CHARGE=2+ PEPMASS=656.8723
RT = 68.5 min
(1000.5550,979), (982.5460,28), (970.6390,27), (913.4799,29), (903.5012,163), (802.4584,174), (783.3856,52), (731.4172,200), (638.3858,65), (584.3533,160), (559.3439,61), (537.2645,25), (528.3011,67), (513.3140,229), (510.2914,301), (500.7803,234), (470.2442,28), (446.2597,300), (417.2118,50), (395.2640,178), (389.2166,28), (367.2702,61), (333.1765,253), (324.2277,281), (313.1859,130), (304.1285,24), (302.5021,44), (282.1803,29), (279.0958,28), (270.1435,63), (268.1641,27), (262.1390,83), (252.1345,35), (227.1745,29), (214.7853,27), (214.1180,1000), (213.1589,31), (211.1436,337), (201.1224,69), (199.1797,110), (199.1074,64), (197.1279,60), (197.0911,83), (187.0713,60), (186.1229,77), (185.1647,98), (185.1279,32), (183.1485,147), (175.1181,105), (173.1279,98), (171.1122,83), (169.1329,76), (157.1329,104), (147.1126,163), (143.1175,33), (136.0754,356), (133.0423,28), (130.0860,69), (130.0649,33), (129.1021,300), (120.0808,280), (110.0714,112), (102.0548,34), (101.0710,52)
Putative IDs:
1. VNVPTAFAPLAGR | 99%
Modified residues: none
Chemical formula: C60H97N17O16
Calculated mass: 1311.7299 Da
Precursor error: +0.1 ppm
Share of listed intensity explained: 57%
Cleavages seen: 8 of 12
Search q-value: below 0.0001
Species: Nasonia vitripennis
Order not fixed by the main ion series: V1-N2, P9-G12
Ions assigned:
imm(F): 120.0808
int(LA-CO): 157.1329
int(VP-CO): 169.1329
int(PT-CO): 171.1122
y1: 175.1181
int(PL-CO): 183.1485
int(LA): 185.1279
a2: 186.1229
b2-NH3: 197.0911
int(VP): 197.1279
int(PT): 199.1074
int(PL): 211.1436
b2: 214.1180
int(PTA-H2O): 252.1345
int(PTA): 270.1435
int(APL): 282.1803
b3: 313.1859
int(PTAF): 417.2118
y10 2+: 500.7803
y5: 513.3140
y6: 584.3533
y7: 731.4172
y8: 802.4584
y9: 903.5012
y10-H2O: 982.5460
y10: 1000.5550

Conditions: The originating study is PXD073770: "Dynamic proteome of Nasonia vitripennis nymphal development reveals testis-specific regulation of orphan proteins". Organism of origin: Nasonia vitripennis. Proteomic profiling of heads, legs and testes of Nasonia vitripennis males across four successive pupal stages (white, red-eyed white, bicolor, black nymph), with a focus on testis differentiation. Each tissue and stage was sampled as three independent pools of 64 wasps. Digestion: trypsin. Recorded on Q Exactive HF.